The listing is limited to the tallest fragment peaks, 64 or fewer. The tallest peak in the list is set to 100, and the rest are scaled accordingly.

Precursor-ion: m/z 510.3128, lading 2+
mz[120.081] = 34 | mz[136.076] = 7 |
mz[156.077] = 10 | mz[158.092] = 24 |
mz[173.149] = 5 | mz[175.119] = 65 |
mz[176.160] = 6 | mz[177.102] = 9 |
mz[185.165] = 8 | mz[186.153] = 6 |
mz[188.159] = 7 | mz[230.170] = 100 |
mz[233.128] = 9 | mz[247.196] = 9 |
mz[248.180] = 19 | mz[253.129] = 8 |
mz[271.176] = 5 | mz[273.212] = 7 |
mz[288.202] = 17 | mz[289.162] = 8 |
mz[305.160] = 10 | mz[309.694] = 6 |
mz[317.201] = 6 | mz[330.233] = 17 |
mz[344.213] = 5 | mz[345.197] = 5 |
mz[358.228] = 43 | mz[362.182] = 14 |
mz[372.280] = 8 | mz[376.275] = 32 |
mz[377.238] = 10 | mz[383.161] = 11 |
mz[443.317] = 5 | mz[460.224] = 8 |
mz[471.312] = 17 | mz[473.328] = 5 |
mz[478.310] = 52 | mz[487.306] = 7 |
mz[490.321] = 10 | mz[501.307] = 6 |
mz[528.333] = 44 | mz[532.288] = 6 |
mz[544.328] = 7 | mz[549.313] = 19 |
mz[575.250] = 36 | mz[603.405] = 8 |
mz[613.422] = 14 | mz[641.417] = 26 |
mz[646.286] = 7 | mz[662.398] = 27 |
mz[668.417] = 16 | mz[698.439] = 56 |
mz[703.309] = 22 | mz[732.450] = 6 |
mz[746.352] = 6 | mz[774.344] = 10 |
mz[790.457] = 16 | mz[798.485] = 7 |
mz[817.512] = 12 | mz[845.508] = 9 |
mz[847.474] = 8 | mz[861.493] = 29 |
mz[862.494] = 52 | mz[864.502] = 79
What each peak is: imm(F) = 120.081 | y1-NH3 = 158.092 | y1 = 175.119 | intact tag = 230.170 | y2-NH3 = 305.160 | a1 = 330.233 | b1 = 358.228 | y3-NH3 = 362.182 | a2 = 443.317 | b2 = 471.312 | precursor-H2O++ = 501.307 | b3 = 528.333 | y5-NH3 = 532.288 | y5 = 549.313 | a4 = 613.422 | b4 = 641.417 | y6 = 662.398 | b5 = 698.439 | a6 = 817.512 | b6 = 845.508
Likeliest peptide: (tmt)-QIGLGFR - high, 99%
Calculated mass: 1018.6127 Da
Error: -1.6 ppm
Explained intensity: 47%
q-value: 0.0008
Measured neutral mass: 1018.611 Da
Residues whose order the peaks leave open: none

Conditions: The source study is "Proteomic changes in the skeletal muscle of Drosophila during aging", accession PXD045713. Species sampled: Drosophila melanogaster. The sample: run type: fraction series; strain: w1118; material: thorax (skeletal muscle), male; mixed conditions: age 1 week and 8 weeks; fraction: 4. Proteolysis was carried out with trypsin. MS instrument: Orbitrap Fusion | fragmentation: HCD.